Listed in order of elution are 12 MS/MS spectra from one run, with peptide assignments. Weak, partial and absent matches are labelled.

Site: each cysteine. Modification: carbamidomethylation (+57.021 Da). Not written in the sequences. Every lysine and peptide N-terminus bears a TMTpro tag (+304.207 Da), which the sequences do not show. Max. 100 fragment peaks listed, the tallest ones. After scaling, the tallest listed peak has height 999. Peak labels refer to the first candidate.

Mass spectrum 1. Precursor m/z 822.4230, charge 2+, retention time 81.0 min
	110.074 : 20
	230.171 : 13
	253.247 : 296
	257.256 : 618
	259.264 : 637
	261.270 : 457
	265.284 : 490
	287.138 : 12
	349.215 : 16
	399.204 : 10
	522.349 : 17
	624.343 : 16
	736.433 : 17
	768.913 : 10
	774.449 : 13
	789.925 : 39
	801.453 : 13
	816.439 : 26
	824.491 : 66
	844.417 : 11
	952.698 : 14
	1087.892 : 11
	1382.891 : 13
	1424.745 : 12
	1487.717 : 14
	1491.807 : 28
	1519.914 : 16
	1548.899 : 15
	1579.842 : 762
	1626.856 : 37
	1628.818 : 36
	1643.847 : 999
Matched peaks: 522.349 -> y2; 624.343 -> b3; 844.417 -> b5; 736.433 -> y4-CH4SO; 1643.847 -> parent
Candidate: STMGYM[Oxidation]MAK, 15% or STMGYMM[Oxidation]AK, 15%
Too few site-determining ions to place the modification firmly.

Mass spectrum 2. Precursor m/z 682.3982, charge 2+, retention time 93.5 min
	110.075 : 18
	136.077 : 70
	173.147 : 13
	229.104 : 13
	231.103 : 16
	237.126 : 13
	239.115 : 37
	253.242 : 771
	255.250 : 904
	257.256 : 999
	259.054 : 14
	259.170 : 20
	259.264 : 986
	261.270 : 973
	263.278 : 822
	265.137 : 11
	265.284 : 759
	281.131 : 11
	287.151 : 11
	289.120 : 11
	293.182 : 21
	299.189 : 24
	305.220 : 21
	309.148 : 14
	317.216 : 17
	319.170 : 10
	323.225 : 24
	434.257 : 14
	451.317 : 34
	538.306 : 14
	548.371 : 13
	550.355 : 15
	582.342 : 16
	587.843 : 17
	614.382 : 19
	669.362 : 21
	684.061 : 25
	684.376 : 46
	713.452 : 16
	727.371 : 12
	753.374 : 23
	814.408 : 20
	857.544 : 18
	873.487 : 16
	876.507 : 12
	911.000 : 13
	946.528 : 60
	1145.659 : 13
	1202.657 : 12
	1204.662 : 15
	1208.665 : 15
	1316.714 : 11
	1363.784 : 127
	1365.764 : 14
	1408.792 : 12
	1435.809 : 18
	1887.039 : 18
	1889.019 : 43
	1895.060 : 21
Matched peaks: 451.317 -> y1; 727.371 -> b4; 814.408 -> b5; 1363.784 -> parent
Candidate: SMGFSVK, 30%

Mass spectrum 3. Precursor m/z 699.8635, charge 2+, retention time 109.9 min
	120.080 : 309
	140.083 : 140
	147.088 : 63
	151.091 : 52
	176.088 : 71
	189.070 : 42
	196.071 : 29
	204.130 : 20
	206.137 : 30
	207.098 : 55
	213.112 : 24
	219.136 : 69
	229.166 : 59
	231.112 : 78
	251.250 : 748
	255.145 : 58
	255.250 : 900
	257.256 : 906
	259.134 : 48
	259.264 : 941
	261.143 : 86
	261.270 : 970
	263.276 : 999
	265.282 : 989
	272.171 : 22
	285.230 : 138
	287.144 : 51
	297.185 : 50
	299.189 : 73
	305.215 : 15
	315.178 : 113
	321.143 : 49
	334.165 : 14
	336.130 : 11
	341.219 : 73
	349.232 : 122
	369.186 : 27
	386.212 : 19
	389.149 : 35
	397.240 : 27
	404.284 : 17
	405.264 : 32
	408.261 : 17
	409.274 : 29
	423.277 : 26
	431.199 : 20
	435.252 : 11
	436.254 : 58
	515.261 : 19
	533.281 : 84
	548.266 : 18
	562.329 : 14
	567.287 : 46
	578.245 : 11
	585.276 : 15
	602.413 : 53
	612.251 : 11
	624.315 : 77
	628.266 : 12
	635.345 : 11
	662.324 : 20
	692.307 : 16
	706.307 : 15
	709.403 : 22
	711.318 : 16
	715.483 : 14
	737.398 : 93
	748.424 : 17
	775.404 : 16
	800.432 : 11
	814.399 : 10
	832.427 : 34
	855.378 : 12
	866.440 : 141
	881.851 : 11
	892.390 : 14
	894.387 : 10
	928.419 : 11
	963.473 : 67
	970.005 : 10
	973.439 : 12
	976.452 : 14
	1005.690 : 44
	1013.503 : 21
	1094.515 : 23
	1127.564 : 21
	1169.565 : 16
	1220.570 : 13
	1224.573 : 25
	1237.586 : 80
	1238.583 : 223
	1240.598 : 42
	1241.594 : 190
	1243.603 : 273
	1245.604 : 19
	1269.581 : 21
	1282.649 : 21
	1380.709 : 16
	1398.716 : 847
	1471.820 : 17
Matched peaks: 272.171 -> y2; 386.212 -> y3; 533.281 -> y4; 662.324 -> y5; 775.404 -> y6; 832.427 -> y7; 963.473 -> y8; 436.254 -> b1; 567.287 -> b2; 624.315 -> b3; 737.398 -> b4; 866.440 -> b5; 1013.503 -> b6; 255.145 -> y2-NH3; 369.186 -> y3-NH3; 408.261 -> a1; 709.403 -> a4; 1398.716 -> parent; 120.080 -> immonium F; 305.215 -> cleaved tag
Candidate: MMGIEFNPR, 90%
Mass error: +0.3 ppm | Taxon: Cricetulus griseus | Residues the ladder does not order: P8-R9

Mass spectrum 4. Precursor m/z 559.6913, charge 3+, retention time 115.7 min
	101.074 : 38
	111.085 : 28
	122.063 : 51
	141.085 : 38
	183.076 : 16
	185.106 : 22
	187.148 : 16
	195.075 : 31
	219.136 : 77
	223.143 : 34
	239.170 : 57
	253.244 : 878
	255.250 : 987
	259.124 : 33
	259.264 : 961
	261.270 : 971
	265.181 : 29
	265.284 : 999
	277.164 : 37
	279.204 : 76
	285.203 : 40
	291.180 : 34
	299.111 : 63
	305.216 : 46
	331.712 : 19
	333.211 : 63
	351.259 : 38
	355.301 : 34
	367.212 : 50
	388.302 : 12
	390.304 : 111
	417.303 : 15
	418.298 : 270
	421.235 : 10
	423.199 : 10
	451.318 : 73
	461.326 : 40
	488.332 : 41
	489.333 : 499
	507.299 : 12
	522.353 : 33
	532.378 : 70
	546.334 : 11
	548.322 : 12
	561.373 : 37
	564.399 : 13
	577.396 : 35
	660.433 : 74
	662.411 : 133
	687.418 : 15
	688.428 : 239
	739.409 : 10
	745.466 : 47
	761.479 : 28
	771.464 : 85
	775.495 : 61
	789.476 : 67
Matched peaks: 451.318 -> y1; 522.353 -> y2; 662.411 -> y4; 331.712 -> y4++; 775.495 -> y5; 418.298 -> b1; 489.333 -> b2; 688.428 -> b4; 789.476 -> b5; 771.464 -> b5-H2O; 390.304 -> a1; 532.378 -> a3; 660.433 -> a4; 761.479 -> a5
Candidate: IAAQTLLGT[Dehydrated]AK, 85%
Mass error: +2.3 ppm | Residues the ladder does not order: A3-Q4, G8-T9

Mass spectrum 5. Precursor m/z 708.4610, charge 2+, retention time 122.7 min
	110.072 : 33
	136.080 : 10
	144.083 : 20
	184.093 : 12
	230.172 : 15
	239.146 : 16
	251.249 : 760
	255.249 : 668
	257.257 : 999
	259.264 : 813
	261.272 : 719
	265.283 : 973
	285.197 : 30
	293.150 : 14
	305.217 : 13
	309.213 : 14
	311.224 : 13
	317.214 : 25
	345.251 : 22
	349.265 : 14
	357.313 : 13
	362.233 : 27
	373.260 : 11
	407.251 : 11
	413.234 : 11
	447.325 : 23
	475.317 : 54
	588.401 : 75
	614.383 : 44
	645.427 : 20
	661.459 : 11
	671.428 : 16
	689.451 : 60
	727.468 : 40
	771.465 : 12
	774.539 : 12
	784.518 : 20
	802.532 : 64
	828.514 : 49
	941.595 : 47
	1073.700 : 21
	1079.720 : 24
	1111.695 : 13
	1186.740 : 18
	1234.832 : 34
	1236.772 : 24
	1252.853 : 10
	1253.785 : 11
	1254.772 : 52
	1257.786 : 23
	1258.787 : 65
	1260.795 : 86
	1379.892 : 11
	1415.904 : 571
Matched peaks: 614.383 -> y2; 727.468 -> y3; 828.514 -> y4; 941.595 -> y5; 362.233 -> b1; 475.317 -> b2; 588.401 -> b3; 689.451 -> b4; 802.532 -> b5; 1234.832 -> b6; 671.428 -> b4-H2O; 784.518 -> b5-H2O; 447.325 -> a2; 774.539 -> a5; 1415.904 -> parent
Candidate: GILTLKY, 90%
Mass error: +2.1 ppm | Residues the ladder does not order: none

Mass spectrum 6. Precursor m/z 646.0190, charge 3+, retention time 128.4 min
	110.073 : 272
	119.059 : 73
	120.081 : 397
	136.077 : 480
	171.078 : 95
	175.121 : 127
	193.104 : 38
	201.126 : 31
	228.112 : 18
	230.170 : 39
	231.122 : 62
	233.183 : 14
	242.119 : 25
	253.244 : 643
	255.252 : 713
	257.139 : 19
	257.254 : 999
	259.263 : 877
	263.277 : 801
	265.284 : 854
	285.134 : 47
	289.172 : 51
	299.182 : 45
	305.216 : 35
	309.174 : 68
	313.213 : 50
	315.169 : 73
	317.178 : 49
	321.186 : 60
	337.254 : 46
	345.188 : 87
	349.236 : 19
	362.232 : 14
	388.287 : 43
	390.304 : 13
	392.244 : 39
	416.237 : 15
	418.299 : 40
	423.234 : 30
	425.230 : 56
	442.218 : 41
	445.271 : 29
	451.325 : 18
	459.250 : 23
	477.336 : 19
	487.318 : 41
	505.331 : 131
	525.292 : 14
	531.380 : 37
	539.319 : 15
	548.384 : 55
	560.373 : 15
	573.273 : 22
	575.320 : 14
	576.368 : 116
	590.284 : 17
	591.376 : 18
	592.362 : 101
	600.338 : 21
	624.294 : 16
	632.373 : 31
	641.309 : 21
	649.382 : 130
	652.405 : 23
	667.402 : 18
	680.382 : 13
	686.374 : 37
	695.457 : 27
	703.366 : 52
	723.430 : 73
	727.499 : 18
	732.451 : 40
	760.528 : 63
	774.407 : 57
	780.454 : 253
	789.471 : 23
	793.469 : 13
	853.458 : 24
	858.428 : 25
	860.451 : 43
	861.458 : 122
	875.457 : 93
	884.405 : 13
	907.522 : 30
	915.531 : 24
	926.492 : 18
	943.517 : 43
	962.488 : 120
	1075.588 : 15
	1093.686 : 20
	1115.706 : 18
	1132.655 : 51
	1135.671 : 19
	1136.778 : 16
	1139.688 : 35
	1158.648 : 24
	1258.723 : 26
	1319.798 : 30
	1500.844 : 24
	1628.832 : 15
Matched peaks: 175.121 -> y1; 459.250 -> y3; 590.284 -> y4; 703.366 -> y5; 774.407 -> y6; 875.457 -> y7; 962.488 -> y8; 1075.588 -> y9; 392.244 -> b1; 505.331 -> b2; 592.362 -> b3; 649.382 -> b4; 861.458 -> b6; 442.218 -> y3-NH3; 858.428 -> y7-NH3; 487.318 -> b2-H2O; 477.336 -> a2; 110.073 -> immonium H; 120.081 -> immonium F; 305.216 -> cleaved tag
Candidate: SLSGPDLSTALMHFR, 90%
Mass error: +7.4 ppm | Residues the ladder does not order: P5-D6, H13-F14

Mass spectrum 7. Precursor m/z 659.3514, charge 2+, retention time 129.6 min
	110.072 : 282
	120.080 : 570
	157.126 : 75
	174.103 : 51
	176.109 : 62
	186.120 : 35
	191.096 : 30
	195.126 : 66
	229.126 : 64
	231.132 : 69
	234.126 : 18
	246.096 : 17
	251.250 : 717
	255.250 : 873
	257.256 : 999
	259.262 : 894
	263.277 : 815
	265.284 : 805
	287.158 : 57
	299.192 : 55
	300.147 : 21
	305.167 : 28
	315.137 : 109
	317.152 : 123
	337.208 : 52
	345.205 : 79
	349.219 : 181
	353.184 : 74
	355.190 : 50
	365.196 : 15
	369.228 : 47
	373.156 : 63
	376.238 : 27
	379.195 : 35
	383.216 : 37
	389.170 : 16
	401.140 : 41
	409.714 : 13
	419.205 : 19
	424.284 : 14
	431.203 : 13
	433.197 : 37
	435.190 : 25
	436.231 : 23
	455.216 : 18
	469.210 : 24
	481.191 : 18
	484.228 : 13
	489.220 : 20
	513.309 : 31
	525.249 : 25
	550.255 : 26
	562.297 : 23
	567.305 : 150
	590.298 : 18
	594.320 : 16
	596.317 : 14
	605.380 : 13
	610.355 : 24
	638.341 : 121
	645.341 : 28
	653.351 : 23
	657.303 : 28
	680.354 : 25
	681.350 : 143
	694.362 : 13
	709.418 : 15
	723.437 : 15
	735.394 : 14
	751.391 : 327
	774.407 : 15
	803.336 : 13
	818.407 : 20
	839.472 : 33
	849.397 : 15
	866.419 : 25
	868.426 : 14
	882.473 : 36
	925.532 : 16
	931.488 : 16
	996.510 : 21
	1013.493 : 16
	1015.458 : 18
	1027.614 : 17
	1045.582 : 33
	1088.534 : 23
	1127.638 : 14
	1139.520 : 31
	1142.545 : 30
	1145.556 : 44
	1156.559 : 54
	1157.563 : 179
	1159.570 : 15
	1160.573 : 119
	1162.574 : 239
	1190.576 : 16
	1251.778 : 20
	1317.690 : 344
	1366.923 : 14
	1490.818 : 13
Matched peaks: 436.231 -> y3; 680.354 -> y5; 751.391 -> y6; 866.419 -> y7; 567.305 -> b2; 638.341 -> b3; 882.473 -> b5; 996.510 -> b6; 419.205 -> y3-NH3; 849.397 -> y7-NH3; 424.284 -> a1; 610.355 -> a3; 1317.690 -> parent; 120.080 -> immonium F
Candidate: FDAIMNFR, 65%

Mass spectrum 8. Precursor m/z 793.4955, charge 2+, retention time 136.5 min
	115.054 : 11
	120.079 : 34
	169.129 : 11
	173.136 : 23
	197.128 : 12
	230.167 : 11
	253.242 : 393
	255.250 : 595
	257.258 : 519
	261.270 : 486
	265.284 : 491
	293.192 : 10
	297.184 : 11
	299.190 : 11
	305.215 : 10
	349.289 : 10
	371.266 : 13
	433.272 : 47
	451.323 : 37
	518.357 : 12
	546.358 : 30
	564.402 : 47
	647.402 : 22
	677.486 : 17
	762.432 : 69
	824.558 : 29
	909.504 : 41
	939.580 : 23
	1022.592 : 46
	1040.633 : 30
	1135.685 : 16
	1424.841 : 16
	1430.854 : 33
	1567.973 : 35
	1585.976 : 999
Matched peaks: 451.323 -> y1; 564.402 -> y2; 677.486 -> y3; 824.558 -> y4; 939.580 -> y5; 1040.633 -> y6; 433.272 -> b1; 546.358 -> b2; 647.402 -> b3; 762.432 -> b4; 909.504 -> b5; 1022.592 -> b6; 1135.685 -> b7; 518.357 -> a2; 1585.976 -> parent; 120.079 -> immonium F; 305.215 -> cleaved tag
Candidate: QLTDFILK, 90%
Mass error: +1.8 ppm | Residues the ladder does not order: none

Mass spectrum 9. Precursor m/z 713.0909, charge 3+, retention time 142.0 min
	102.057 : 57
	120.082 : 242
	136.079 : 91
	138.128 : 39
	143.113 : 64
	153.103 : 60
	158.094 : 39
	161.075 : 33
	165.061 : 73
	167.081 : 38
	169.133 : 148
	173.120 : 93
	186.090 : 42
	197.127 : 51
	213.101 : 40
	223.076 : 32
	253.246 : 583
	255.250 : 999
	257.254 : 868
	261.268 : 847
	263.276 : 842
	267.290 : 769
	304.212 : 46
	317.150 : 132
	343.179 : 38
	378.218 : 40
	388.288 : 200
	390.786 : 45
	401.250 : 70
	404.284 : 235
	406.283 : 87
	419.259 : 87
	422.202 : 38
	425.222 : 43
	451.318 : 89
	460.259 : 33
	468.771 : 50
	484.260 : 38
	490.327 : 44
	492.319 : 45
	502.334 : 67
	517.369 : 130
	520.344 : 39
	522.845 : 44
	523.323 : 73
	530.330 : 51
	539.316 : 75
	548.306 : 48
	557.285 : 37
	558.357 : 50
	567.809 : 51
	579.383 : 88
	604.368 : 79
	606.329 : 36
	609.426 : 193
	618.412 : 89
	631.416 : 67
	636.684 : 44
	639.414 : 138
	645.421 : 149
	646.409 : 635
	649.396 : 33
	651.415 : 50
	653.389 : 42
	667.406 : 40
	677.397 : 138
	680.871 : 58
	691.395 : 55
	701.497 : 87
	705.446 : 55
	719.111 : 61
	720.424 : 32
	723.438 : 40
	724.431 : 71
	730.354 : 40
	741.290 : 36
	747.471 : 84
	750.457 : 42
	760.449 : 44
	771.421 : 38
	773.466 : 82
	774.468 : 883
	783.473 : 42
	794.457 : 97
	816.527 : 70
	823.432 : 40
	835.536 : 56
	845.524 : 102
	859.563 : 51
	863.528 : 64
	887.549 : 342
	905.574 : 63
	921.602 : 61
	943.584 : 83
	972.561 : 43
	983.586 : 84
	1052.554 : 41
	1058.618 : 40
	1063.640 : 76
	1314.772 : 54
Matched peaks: 451.318 -> y1; 520.344 -> y2; 667.406 -> y3; 863.528 -> y5; 404.284 -> b1; 517.369 -> b2; 646.409 -> b3; 774.468 -> b4; 887.549 -> b5; 502.334 -> y2-H2O; 649.396 -> y3-H2O; 845.524 -> y5-H2O; 618.412 -> a3; 120.082 -> immonium F
Candidate: VLEQLTGQTPVFS[Dehydrated]K, 90%
Mass error: +3.2 ppm | Residues the ladder does not order: T6-T9, P10-V11

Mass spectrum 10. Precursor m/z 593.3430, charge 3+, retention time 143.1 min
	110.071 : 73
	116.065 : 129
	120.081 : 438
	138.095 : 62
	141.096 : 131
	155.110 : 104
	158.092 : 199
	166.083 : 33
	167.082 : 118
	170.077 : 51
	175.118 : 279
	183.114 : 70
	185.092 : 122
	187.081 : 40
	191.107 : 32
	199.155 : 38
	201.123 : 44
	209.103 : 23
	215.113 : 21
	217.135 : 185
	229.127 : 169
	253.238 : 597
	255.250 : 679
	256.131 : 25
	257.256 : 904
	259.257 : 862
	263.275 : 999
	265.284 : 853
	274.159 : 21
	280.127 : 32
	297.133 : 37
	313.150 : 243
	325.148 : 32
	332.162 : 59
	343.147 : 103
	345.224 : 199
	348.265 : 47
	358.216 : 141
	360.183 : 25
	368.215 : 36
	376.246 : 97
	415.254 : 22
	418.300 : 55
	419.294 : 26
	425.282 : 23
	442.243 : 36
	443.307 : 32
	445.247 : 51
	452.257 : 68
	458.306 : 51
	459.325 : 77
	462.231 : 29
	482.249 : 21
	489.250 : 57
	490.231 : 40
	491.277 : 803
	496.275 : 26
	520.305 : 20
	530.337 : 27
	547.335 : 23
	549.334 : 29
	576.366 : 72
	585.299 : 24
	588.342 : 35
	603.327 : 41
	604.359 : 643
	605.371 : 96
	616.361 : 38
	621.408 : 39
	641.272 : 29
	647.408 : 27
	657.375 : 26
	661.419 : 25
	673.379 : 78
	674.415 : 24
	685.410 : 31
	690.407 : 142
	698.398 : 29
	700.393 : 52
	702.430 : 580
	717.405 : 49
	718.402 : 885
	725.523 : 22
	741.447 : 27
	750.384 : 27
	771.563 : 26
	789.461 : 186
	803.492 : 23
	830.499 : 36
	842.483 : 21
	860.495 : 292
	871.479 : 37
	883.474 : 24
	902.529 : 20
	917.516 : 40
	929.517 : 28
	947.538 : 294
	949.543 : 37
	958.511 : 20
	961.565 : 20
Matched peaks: 175.118 -> y1; 345.224 -> y3; 458.306 -> y4; 605.371 -> y5; 702.430 -> y6; 789.461 -> y7; 860.495 -> y8; 947.538 -> y9; 376.246 -> b1; 491.277 -> b2; 604.359 -> b3; 718.402 -> b4; 158.092 -> y1-NH3; 215.113 -> y2-NH3; 588.342 -> y5-NH3; 685.410 -> y6-NH3; 842.483 -> y8-H2O; 929.517 -> y9-H2O; 700.393 -> b4-H2O; 576.366 -> a3; 690.407 -> a4; 120.081 -> immonium F
Candidate: ADLNLSASPFLLGR, 99%
Mass error: +0.7 ppm | Residues the ladder does not order: L12-G13

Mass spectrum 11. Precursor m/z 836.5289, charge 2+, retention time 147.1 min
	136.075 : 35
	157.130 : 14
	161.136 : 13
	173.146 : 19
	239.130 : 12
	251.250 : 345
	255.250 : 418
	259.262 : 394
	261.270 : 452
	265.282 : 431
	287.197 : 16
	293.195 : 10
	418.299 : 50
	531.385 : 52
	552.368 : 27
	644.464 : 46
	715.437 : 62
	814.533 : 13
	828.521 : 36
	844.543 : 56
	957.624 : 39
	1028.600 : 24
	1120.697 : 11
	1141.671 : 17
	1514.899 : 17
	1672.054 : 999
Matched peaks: 552.368 -> y2; 715.437 -> y3; 828.521 -> y4; 1028.600 -> y6; 1141.671 -> y7; 418.299 -> b1; 531.385 -> b2; 644.464 -> b3; 844.543 -> b5; 957.624 -> b6; 1120.697 -> b7; 1672.054 -> parent; 136.075 -> immonium Y
Candidate: LLLAEIYTK, 90%
Mass error: -2.1 ppm | Residues the ladder does not order: A4-E5, T8-K9

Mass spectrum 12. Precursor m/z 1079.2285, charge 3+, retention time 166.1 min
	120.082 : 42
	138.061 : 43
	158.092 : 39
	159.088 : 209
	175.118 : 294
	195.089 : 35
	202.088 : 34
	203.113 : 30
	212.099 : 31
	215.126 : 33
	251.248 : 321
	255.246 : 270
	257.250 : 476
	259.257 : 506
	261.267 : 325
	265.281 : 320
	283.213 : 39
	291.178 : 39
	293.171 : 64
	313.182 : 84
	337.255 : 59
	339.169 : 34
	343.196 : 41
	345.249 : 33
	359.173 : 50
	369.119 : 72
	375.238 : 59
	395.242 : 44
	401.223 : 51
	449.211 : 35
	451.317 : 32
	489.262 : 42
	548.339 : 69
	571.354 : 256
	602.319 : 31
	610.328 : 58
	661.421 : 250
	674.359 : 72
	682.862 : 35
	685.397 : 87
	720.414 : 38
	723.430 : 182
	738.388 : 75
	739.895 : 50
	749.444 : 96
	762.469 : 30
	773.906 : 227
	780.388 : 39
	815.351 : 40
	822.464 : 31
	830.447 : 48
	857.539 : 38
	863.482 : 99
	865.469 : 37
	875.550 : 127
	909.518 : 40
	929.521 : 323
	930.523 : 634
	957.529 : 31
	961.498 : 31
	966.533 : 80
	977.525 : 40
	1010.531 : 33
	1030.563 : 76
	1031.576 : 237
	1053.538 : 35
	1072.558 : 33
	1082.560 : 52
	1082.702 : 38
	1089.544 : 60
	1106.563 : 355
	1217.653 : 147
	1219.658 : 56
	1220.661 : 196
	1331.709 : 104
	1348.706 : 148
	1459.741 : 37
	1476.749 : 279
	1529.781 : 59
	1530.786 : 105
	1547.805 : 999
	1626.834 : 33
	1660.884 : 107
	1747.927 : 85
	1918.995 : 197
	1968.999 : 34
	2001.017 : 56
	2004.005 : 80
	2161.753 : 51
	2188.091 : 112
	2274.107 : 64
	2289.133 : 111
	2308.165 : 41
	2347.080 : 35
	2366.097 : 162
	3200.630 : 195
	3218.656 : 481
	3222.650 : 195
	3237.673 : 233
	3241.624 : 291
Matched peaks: 175.118 -> y1; 375.238 -> y3; 571.354 -> y5; 685.397 -> y6; 929.521 -> y8; 1030.563 -> y9; 548.339 -> b3; 661.421 -> b4; 863.482 -> b6; 977.525 -> b7; 1106.563 -> b8; 1219.658 -> b9; 158.092 -> y1-NH3; 1089.544 -> b8-NH3; 1529.781 -> b12-NH3; 2001.017 -> b17-H2O; 2188.091 -> b18-NH3; 2289.133 -> b19-NH3; 120.082 -> immonium F; 930.523 -> y8 isotope; 1220.661 -> b9 isotope; 1530.786 -> b12-NH3 isotope
Candidate: SGVISDNELQQALSNGTWTPFNPVTVR picked at isotope +1, 65% or SGVISDNELQQALSN[Deamidated]GTWTPFNPVTVR, 15% or SGVISDNELQ[Deamidated]QALSNGTWTPFNPVTVR, 5%
Taxon: Cricetulus griseus

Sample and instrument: The specimen is from Cricetulus griseus. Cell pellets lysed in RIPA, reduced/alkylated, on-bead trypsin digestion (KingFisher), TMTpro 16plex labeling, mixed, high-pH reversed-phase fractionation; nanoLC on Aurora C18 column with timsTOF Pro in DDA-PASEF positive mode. Sample conditions: run type: fraction series; strain: CHO-K1 GS; material: cells; extract: tryptic peptides, high pH reversed-phase fraction; fraction: fraction 4. Cleaved with trypsin. Data acquired on timsTOF Pro.